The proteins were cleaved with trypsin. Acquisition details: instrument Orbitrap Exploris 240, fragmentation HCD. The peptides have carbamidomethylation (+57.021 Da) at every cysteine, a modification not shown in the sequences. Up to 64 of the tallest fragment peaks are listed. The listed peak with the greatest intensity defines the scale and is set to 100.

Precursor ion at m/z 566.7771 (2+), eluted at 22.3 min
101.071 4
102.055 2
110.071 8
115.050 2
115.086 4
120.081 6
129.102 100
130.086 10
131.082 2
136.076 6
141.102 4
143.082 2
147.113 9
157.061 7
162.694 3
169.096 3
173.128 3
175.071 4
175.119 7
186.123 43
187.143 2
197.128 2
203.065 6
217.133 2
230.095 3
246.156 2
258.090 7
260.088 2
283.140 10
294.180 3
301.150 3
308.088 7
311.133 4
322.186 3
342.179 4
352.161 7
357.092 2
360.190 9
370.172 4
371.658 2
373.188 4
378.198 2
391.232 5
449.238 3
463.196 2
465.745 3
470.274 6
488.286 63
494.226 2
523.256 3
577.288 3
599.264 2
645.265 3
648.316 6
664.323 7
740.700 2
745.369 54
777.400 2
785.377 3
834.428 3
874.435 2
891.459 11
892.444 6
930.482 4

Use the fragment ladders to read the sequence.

With a charge of 2+, the precursor at m/z 566.7771 amounts to 1131.540 Da as a neutral molecule.

From a start of water plus a proton (19.018), the y ions read from the C-terminal end:
y1 147.113: +128.095 = K
y2 294.180: +147.067 = F
y3 391.232: +97.052 = P
y4 488.286: +97.054 = P
y5 648.316: +160.030 = C(+57.02)
y6 745.369: +97.053 = P
y8 930.482: +185.113 = a mass that would fit G + K
From the final y ion to the whole peptide (MH+): 202.06 = a mass that would fit A + M, or D + S

Reading from the N-terminal end, the b series starts at a proton (1.007):
b2 203.065: +202.058 = a mass that would fit A + M, or D + S
b3 260.088: +57.023 = G
b(n) 645.265: +385.177 = a gap, left open

Joining the ladders at b 260.088 and y 745.369: 128.10 = K

Together the steps give [202.058]GKPCPPFK, with each open stretch written as its mass.

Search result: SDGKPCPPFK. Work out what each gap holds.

SD weighs 202.059, for the gap of 202.058.
Peptide mass: 1131.538 Da (calculated).

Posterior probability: 99%
Identified fragments: 147.113 -> y1, 294.180 -> y2, 391.232 -> y3, 488.286 -> y4, 648.316 -> y5, 745.369 -> y6, 373.188 -> y6²⁺, 930.482 -> y8, 465.745 -> y8²⁺, 523.256 -> y9²⁺, 203.065 -> b2, 260.088 -> b3, 645.265 -> b6, 371.658 -> b7²⁺, 129.102 -> y1-H2O, 130.086 -> y1-NH3, 470.274 -> y4-H2O, 370.172 -> b4-H2O, 175.071 -> a2, 301.150 -> internal-DGK, 342.179 -> internal-PPF, 599.264 -> internal-PCPPF, 120.081 -> imm F